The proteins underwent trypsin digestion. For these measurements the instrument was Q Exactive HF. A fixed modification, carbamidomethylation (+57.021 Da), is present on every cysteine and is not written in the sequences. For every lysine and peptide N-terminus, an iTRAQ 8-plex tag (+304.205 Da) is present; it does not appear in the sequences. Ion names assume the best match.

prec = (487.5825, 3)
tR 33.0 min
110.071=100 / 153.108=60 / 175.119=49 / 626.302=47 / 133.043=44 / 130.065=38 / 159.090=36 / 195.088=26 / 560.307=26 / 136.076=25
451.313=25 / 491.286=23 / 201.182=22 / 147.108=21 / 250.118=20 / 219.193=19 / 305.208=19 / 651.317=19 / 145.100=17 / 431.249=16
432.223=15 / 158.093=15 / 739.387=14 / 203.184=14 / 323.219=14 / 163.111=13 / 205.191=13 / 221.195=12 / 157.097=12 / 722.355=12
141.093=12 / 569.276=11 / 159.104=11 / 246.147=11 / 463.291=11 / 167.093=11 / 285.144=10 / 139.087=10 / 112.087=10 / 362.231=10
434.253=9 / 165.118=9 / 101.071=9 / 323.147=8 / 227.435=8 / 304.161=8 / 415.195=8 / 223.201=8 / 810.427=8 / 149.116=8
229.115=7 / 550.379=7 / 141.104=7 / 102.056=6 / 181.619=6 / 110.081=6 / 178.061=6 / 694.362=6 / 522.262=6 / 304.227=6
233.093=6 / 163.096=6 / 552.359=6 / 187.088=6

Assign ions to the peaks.
ion	m/z
y1 +R	175.12
y2 +E	304.16
y3 +Q	432.22
y4 +H	569.28
y4^2+	285.14
y5 +G	626.30
y6 +I	739.39
y7 +A	810.43
b1 +W	491.29
b2 +C	651.32
b3 +A	722.36
y1-NH3	158.09
y3-NH3	415.20
a1	463.29
a3	694.36
internal-GHQ	323.15
imm. Q	101.07
imm. E	102.06
imm. H	110.07
imm. R-NH3	112.09
imm. C(cam)	133.04
imm. W	159.09

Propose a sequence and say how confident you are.
#1 WCAIGHQER: 99%

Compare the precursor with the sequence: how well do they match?
Error -2.8 ppm vs. calculated m/z 487.5839.

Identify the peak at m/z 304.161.
At m/z 304.161 the ion is y2, which denotes the last 2 residues (ER), charge 1+.

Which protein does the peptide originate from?
Serotransferrin (TF, Q29443, Bos taurus), residues 366 to 374; it is shared, with other genes numbering 3.